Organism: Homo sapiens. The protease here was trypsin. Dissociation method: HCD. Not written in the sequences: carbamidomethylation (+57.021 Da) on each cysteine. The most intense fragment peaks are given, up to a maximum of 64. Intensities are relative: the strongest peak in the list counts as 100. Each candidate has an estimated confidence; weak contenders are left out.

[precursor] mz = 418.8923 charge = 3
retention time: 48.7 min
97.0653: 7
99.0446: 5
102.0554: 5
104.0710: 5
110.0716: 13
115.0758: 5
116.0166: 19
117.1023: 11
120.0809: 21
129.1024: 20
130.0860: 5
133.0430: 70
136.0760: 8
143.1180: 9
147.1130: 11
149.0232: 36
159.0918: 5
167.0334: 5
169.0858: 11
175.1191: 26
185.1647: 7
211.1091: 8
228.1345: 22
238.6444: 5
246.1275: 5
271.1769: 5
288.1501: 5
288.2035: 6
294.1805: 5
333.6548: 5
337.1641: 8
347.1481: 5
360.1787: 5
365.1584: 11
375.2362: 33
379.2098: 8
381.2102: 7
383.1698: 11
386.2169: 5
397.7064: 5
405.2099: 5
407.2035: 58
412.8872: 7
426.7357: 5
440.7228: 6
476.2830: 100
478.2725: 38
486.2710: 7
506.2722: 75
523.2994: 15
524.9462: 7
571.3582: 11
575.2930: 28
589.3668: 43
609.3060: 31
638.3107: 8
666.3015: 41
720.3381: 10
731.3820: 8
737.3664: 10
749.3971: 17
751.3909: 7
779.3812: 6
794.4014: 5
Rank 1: RSYVCLTSLR
Estimated probability: 99%
Modifications: only the fixed ones; Formula: C53H91N17O16S; Theoretical neutral mass: 1253.6550 Da; Protein match: Transcriptional regulator Kaiso (ZBTB33, Q86T24); Protein positions: 501-510; Taxon: Homo sapiens; Observed mass: 1253.655 Da; Order not shown by the fragments: R1-Y3
Fragment annotation: imm(C(cam)) 133.0430 | imm(Y) 136.0760 | y1 175.1191 | y4^2 238.6444 | y2-NH3 271.1769 | y2 288.2035 | b5^2 333.6548 | y3 375.2362 | a3 379.2098 | b3 407.2035 | precursor-H2O^3 412.8872 | b7^2 440.7228 | y4 476.2830 | b4 506.2722 | y5-H2O 571.3582 | y5 589.3668 | a5 638.3107 | b5 666.3015 | y6-H2O 731.3820 | y6 749.3971 | a6 751.3909 | b6 779.3812